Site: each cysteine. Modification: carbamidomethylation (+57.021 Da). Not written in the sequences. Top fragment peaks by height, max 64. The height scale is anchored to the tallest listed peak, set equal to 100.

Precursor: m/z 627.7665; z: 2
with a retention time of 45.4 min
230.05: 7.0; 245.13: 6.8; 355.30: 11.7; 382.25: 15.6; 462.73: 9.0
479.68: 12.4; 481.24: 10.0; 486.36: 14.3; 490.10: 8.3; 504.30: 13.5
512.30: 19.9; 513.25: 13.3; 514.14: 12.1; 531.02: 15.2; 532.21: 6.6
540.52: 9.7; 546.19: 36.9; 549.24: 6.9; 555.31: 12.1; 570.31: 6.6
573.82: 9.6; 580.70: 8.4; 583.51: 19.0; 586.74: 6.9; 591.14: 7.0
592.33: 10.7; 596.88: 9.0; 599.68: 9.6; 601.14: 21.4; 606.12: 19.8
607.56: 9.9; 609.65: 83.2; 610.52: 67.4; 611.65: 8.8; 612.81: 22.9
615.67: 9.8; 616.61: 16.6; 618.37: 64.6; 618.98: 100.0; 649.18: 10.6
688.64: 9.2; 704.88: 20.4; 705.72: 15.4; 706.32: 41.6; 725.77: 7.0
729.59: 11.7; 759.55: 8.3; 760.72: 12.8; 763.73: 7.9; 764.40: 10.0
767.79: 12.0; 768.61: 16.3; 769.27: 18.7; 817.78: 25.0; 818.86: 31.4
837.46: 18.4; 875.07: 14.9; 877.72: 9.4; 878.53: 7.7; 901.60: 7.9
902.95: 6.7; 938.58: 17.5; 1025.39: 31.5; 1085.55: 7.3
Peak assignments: y3 = 355.30, y4 = 486.36, y5 = 649.18, y6 = 706.32, y7 = 837.46, y8 = 938.58, y9 = 1025.39, y10(2+) = 570.31, b2 = 230.05, b5 = 549.24, b6 = 606.12, b7 = 769.27, b10-17 = 1085.55, precursor-18(2+) = 618.98
Potential peptides: {"DNSTMGYMMAK[Label:13C(6)]": 0.99}
Modifications: a heavy SILAC label on K11
Theoretical neutral mass: 1253.5186 Da
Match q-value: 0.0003
Protein match: Heat shock protein HSP 90-beta (Hsp90ab1, P11499)
Location: 613-623
Taxon: Mus musculus
Order taken from the database: M9-K11

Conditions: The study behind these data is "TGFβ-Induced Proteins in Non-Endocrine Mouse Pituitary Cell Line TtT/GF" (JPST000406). The sample is from Mus musculus. Experimental condition: strain: TtT/GF; material: cultured cells; silac mix: vehicle (light) and SB431542 TGFβ receptor I inhibitor (heavy); fraction: fraction 11. Digestion of the proteins employed trypsin. Data acquired on LTQ Orbitrap. The fragment scans are low resolution (about ±0.5 m/z).